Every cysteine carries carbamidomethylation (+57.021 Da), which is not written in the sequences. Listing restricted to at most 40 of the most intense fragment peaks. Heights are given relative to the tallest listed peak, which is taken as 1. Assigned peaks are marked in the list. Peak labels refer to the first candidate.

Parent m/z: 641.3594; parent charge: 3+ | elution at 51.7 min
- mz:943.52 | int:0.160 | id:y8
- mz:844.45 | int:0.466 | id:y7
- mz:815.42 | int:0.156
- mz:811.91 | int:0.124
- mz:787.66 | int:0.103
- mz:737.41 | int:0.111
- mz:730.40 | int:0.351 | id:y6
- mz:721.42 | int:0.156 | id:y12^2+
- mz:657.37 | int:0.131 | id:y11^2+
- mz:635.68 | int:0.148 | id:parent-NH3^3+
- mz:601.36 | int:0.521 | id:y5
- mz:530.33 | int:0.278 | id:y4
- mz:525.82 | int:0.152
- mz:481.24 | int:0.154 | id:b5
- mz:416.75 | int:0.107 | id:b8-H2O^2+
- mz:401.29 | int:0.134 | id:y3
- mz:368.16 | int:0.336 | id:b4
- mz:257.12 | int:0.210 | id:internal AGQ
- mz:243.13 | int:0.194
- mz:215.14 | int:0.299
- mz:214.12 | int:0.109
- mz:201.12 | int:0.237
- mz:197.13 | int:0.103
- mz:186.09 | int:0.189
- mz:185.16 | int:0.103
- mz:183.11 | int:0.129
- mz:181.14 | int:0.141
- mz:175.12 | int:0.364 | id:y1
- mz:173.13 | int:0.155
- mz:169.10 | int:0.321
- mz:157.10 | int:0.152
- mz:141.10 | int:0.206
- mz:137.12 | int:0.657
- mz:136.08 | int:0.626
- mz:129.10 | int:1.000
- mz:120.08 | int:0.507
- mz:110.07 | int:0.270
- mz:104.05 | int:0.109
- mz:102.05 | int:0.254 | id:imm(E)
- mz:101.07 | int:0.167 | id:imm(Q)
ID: [-17.0265]-QAGQIKKLEVNEAELLR
Certainty: firm, 99%
Modified residues: cyclisation to pyroglutamate on the N-terminus
Elemental formula: C84H144N24O27
Theoretical neutral mass: 1921.0633 Da
Error: -3.6 ppm
Intensity explained: 39%
Protein: Caveolae-associated protein 1 (CAVIN1, Q6NZI2)
Residues: 131-147
Neutral mass: 1921.056 Da
Order not fixed by the main ion series: Q1-Q4, K7-E9

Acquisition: The biological source of the sample is Homo sapiens. Recorded for this sample: material: cell lysate; method: SILAC, Q Exactive; silac pair: MCF-10A vs MCF-7. Protein cleavage by trypsin. Fragmentation | HCD.